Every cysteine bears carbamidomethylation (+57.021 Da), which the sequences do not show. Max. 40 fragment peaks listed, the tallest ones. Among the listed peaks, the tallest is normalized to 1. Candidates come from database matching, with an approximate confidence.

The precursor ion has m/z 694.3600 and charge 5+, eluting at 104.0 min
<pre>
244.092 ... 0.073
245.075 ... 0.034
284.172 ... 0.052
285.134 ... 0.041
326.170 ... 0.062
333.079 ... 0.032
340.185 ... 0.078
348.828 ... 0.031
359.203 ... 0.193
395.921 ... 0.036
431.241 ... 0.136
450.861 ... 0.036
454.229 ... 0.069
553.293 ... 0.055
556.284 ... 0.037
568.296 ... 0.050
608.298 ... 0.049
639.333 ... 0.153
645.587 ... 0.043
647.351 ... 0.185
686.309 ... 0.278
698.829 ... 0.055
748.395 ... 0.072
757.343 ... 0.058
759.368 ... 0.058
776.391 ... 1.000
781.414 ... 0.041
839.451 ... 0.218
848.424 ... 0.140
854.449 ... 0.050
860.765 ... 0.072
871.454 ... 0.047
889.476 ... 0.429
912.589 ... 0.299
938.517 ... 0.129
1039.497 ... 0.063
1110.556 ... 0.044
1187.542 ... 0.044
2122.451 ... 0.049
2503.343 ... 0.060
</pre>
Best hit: TFRIEEIPLDQVDIDKENEMLVTVAHFHK at M+1
Estimated probability: 90%
Theoretical neutral mass: 3465.7602 Da | Explained intensity: 62% | Bonds covered: 9 of 28 | Protein: Ubiquitin carboxyl-terminal hydrolase 7 (USP7, Q93009) | Location: 969-997 | Measured neutral mass: 3466.764 Da (M+1 peak)
Marked peaks:
ion	m/z
int DQ	244.092
y2	284.172
int HF	285.134
int PLD	326.170
int EIP	340.185
y3	431.241
int PLDQ	454.229
int PLDQV	553.293
y4	568.296
y5	639.333
b5	647.351
a6	748.395
b6-NH3	759.368
b6	776.391
y7	839.451
b7-H2O	871.454
b7	889.476
y8	938.517

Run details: organism=Homo sapiens. Sample conditions: material: cultured cells; fraction: HILIC fraction 13. enzyme=trypsin. Fragmentation by HCD.